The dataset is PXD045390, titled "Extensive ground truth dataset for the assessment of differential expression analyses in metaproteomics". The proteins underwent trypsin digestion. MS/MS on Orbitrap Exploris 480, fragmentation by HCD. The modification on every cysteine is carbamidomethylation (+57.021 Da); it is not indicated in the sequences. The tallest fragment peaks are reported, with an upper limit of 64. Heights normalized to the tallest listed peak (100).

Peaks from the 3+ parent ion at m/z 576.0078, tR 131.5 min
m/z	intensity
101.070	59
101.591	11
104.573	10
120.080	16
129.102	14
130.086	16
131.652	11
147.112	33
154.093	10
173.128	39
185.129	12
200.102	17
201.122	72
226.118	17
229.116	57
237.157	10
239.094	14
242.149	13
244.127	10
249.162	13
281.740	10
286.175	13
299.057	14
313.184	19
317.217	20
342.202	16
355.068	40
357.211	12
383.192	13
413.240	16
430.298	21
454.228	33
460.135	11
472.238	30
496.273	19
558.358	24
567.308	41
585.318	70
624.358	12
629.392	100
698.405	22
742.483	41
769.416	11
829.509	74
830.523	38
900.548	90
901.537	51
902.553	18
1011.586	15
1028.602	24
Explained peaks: [(147.112, "y1"), (317.217, "y3"), (430.298, "y4"), (558.358, "y5"), (629.392, "y6"), (742.483, "y7"), (829.509, "y8"), (900.548, "y9"), (1028.602, "y10"), (229.116, "b2"), (342.202, "b3"), (413.240, "b4"), (585.318, "b6"), (698.405, "b7"), (129.102, "y1-H2O"), (130.086, "y1-NH3"), (1011.586, "y10-NH3"), (496.273, "b5-H2O"), (567.308, "b6-H2O"), (201.122, "a2"), (185.129, "internal LA"), (200.102, "internal QA"), (226.118, "internal ATA-H2O"), (242.149, "internal IQ"), (244.127, "internal ATA"), (286.175, "internal LAT"), (313.184, "internal AIQ"), (357.211, "internal LATA"), (101.070, "immonium Q")]
Leading candidate: IDLATAIQASLAQIGIK (confident)
PTMs: none | Theoretical neutral mass: 1725.0036 Da | Matched intensity: 70% | Cleavages seen: 13 of 16